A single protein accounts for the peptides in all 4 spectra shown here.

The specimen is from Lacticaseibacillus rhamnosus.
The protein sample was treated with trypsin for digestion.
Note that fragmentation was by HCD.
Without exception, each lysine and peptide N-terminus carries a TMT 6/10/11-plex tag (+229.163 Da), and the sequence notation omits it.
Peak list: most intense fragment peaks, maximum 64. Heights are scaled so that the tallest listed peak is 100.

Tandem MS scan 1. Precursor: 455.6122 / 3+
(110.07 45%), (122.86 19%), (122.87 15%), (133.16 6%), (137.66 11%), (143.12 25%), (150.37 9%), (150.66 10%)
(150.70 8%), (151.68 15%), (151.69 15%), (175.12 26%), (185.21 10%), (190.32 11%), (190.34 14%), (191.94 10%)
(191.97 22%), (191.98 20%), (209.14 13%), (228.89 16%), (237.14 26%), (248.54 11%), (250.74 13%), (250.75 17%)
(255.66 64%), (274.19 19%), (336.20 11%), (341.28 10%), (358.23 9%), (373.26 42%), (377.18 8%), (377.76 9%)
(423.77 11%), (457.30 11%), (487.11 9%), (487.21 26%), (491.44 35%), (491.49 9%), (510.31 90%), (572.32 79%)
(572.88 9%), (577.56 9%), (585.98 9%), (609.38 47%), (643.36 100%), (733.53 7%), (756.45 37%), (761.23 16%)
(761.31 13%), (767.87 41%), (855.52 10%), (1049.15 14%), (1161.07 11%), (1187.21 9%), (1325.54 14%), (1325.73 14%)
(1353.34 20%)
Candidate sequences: {"QVDAIVHVVR": "very high, 99%"}
Peak assignments:
H immonium 110.07
y1 175.12
VH-CO internal 209.14
VH internal 237.14
y4++ 255.66
y2 274.19
VHV internal 336.20
b1 358.23
y3 373.26
b2 457.30
y4 510.31
b3 572.32
y5 609.38
b4 643.36
b5 756.45
b6 855.52

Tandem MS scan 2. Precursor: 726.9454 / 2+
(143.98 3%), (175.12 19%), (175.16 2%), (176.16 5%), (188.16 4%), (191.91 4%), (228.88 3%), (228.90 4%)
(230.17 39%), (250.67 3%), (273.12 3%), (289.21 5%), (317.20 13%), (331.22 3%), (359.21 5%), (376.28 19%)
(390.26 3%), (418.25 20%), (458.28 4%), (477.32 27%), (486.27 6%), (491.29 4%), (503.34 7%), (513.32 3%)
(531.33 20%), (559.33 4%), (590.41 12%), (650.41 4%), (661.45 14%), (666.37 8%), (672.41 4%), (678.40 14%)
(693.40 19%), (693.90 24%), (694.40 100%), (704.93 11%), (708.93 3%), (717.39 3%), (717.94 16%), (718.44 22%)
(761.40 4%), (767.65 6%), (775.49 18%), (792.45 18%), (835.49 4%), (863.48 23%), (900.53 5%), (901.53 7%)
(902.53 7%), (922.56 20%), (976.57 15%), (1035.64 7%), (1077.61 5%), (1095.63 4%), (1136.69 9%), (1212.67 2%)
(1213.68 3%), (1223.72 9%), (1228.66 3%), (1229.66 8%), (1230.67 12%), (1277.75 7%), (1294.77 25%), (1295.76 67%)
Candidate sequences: {"STLFNAITK": "very high, 99%"}
Peak assignments:
whole tag 230.17
a1 289.21
b1 317.20
y1 376.28
a2 390.26
b2 418.25
y2 477.32
a3 503.34
b3-H2O 513.32
b3 531.33
y3 590.41
a4 650.41
y4 661.45
b4 678.40
precursor-H2O++ 717.94
precursor-NH3++ 718.44
y5 775.49
b5 792.45
a6 835.49
b6 863.48
y6 922.56
b7 976.57
y7 1035.64
b8 1077.61
y8 1136.69

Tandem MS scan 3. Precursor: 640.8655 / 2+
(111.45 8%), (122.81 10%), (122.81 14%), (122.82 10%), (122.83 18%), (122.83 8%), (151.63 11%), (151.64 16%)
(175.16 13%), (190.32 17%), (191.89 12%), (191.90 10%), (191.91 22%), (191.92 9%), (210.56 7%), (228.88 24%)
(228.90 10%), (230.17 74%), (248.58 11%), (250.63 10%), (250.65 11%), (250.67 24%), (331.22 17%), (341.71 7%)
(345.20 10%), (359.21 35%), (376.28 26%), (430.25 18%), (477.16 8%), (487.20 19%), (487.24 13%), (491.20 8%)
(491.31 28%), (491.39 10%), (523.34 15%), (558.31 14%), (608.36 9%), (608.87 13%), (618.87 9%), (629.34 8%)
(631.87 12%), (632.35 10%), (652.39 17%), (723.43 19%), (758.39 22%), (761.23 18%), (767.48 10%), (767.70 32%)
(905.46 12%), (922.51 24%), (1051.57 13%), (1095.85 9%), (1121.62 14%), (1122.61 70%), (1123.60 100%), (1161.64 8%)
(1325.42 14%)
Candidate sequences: {"EAQAEFK": "very high, 99%"}
Peak assignments:
whole tag 230.17
a1 331.22
b1 359.21
y1 376.28
b2 430.25
y2 523.34
b3 558.31
b4 629.34
precursor-H2O++ 631.87
precursor-NH3++ 632.35
y3 652.39
y4 723.43
b5 758.39
b6 905.46
y6 922.51

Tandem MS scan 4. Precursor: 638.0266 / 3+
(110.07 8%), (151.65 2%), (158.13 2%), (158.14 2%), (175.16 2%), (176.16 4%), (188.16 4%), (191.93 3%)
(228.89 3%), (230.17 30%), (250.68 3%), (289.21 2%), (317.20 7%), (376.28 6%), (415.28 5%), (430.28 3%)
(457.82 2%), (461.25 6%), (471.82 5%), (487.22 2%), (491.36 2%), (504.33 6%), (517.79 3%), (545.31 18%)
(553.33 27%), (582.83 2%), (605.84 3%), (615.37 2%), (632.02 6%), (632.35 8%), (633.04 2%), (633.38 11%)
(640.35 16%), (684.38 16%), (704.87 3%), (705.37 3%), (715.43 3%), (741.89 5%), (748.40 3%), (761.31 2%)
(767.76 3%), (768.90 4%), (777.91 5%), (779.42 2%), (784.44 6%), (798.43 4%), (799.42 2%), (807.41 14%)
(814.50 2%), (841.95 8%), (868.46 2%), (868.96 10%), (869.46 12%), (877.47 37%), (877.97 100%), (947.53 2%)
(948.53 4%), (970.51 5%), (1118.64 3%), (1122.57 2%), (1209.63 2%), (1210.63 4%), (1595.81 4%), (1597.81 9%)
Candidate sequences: {"SIDFDKDEQK": "very high, 99%"}
Peak assignments:
whole tag 230.17
a1 289.21
b1 317.20
y1 376.28
b2 430.28
y2 504.33
b3 545.31
y5++ 553.33
b6++ 582.83
y3-H2O 615.37
precursor-H2O+++ 632.02
precursor-NH3+++ 632.35
y3 633.38
b7++ 640.35
y7++ 684.38
b8++ 704.87
b8++ iso1 705.37
y8++ 741.89
y4 748.40
b9++ 768.90
y9++ 798.43
b5 807.41

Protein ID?
Ribosome-binding ATPase YchF (ychF, A0A0D6U9B0).

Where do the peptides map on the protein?
STLFNAITK (16-24), QVDAIVHVVR (96-105), EAQAEFK (159-165), SIDFDKDEQK (182-191).

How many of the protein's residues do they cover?
Of the 368 residues in the protein, the peptides cover 36, or 10%.